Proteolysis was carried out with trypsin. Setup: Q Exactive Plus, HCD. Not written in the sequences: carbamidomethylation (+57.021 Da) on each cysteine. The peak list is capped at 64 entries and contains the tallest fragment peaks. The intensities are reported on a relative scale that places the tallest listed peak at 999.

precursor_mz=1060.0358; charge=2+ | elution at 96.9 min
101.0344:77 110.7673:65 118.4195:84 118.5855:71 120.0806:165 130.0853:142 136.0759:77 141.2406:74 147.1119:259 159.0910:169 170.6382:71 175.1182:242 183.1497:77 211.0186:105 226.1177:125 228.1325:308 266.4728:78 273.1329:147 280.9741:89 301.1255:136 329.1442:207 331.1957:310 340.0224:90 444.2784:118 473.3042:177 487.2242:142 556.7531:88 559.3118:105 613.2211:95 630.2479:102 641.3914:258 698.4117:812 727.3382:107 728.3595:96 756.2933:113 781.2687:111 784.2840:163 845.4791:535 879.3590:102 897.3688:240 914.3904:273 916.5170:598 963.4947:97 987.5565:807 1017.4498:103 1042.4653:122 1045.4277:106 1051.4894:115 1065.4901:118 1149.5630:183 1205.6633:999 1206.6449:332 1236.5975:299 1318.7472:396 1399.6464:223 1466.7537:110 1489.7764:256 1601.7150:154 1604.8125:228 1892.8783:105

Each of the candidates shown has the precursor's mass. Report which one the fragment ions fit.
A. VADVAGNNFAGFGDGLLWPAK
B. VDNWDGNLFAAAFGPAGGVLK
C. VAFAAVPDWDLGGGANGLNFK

Answer: B, VDNWDGNLFAAAFGPAGGVLK.

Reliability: 0.99
Annotation:
120.0806: imm(F)
130.0853: y1-NH3
147.1119: y1
159.0910: imm(W)
226.1177: int. GPA
273.1329: int. NW-CO
301.1255: int. NW
329.1442: b3
473.3042: y5
613.2211: b5-NH3
630.2479: b5
641.3914: y7
698.4117: y8
784.2840: b7-NH3
845.4791: y9
897.3688: b8-NH3
914.3904: b8
916.5170: y10
987.5565: y11
1205.6633: y13
1318.7472: y14
1604.8125: y17
Likely interfering peptide: VQSGFTTYSGEGFTVDLPSK/2 at m/z 1060.51, with b2 228.1325, y3 331.1957, y4 444.2784, y11 1149.5630, y12 1236.5975, y18 1892.8783